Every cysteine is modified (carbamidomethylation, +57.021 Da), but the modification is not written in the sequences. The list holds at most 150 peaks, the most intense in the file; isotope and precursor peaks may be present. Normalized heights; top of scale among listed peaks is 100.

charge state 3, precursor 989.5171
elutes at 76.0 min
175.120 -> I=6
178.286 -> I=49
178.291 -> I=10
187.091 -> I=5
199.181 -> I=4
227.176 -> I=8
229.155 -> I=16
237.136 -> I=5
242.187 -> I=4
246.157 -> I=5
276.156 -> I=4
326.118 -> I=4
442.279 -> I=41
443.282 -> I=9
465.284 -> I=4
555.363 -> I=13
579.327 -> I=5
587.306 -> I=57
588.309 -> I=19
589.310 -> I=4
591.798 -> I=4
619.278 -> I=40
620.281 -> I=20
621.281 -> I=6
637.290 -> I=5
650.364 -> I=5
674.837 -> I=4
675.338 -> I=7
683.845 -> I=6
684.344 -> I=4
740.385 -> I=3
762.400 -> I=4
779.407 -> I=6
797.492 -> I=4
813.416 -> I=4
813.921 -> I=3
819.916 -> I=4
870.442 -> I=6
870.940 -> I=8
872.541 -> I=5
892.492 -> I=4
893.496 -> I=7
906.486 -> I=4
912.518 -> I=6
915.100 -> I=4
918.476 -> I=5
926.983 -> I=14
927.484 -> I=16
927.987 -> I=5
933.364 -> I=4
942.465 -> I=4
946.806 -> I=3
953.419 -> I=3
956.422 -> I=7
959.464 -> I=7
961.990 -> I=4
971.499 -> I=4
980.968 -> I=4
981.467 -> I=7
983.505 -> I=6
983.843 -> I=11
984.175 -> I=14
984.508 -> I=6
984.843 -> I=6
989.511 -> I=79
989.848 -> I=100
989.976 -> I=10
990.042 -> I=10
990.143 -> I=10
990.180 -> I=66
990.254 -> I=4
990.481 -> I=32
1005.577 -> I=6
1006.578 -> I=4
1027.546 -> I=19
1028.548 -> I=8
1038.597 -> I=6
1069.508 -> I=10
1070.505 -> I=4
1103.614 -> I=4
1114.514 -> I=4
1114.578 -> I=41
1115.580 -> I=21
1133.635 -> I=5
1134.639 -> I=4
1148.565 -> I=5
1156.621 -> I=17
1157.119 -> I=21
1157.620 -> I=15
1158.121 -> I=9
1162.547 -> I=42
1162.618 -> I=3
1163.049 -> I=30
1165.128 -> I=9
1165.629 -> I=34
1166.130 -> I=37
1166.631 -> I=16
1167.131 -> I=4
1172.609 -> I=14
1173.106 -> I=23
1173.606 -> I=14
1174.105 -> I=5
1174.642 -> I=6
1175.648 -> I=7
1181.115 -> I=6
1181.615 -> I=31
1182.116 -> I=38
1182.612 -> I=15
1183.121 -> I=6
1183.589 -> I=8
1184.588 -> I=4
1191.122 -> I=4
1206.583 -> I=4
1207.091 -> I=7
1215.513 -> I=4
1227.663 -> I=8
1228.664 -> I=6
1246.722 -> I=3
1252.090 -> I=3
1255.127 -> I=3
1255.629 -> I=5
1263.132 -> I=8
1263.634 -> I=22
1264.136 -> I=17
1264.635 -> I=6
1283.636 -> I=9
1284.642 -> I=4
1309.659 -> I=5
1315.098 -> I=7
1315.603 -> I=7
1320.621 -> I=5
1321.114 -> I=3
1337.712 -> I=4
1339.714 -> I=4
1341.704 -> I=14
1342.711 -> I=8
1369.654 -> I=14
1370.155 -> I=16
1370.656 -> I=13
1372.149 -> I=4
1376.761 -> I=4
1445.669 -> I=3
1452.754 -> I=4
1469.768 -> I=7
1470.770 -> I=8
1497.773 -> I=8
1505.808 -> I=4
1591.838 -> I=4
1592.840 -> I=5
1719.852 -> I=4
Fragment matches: y1 +R = 175.120 | y2 +A = 246.157 | y4 +PV = 442.279 | y5 +L = 555.363 | y7 +EL = 797.492 | y8 +D = 912.518 | y9 +N[Deamidated] = 1027.546 | y10 +S = 1114.578 | y11 +L = 1227.663 | y12 +N = 1341.704 | y13 +Q = 1469.768 | b9 = 956.422 | b10 +L = 1069.508 | b11++ +L = 591.798 | b12 +T = 1283.636 | b14 +TL = 1497.773 | b15++ +Q = 813.416 | b16++ +N = 870.442 | b17++ +L = 926.983 | b22++ = 1206.583 | b23++ +L = 1263.132 | b13-H2O++ = 683.845 | b14-H2O++ = 740.385 | b17-NH3++ = 918.476 | b18-NH3++ = 961.990 | parent-H2O+++ = 983.505 | parent+++ = 989.511 | y4 M+1 = 443.282 | b13-H2O++ M+1 = 684.344 | b15++ M+1 = 813.921 | b16++ M+1 = 870.940 | b17++ M+1 = 927.484 | b17++ M+2 = 927.987 | parent-H2O+++ M+1 = 983.843 | parent-H2O+++ M+2 = 984.175 | parent-H2O+++ M+3 = 984.508 | parent+++ M+1 = 989.848 | y9 M+1 = 1028.548 | b10 M+1 = 1070.505 | y10 M+1 = 1115.580 | b22++ M+1 = 1207.091 | y11 M+1 = 1228.664 | b23++ M+1 = 1263.634 | b23++ M+2 = 1264.136 | b23++ M+3 = 1264.635 | b12 M+1 = 1284.642 | y12 M+1 = 1342.711 | y13 M+1 = 1470.770
Interpretation: AGNDANRQELLTTLQNLSN[Deamidated]DELLPVAR, firm, 99%
Molecular formula: C124H208N38O46 | Monoisotopic mass: 2965.5105 Da | Precursor mass error: +6.4 ppm | Organism: Escherichia coli | Neutral mass: 2965.529 Da | Residues whose order the peaks leave open: A1-E9, T13-L14, E21-L22, P24-V25

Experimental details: Derived from Escherichia coli. Conditions of this sample: fraction: peptide SEC fraction 7. The digest was prepared with trypsin. Recorded with HCD fragmentation (instrument: Orbitrap Fusion Lumos).